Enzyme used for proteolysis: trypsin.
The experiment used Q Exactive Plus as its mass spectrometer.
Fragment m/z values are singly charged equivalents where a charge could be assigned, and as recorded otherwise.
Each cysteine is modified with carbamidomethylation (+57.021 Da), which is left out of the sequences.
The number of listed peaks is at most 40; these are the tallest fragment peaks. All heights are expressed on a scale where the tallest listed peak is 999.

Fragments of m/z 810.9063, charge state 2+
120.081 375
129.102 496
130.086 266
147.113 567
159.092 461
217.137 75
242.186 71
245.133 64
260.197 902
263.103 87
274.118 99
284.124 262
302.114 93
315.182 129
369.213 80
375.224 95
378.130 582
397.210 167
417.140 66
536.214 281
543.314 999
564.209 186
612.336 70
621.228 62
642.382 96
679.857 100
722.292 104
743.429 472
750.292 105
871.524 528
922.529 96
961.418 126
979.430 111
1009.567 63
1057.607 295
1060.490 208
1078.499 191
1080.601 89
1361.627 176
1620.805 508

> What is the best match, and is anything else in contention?
FDDWWKTVPADLK
Confidence: 0.99

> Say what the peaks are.
120.081 F immonium | 129.102 y1-H2O | 130.086 y1-NH3 | 147.113 y1 | 159.092 W immonium | 242.186 y2-H2O | 260.197 y2 | 263.103 b2 | 274.118 internal DW-CO | 284.124 internal PAD | 302.114 internal DW | 315.182 internal WK | 369.213 internal TVPA | 375.224 y3 | 378.130 b3 | 397.210 internal PADL | 417.140 internal DDW | 536.214 a4 | 543.314 y5 | 564.209 b4 | 642.382 y6 | 679.857 y11²⁺ | 722.292 a5 | 743.429 y7 | 750.292 b5 | 871.524 y8 | 961.418 b7-H2O | 979.430 b7 | 1057.607 y9 | 1060.490 b8-H2O | 1078.499 b8 | 1361.627 b11 | 1620.805 p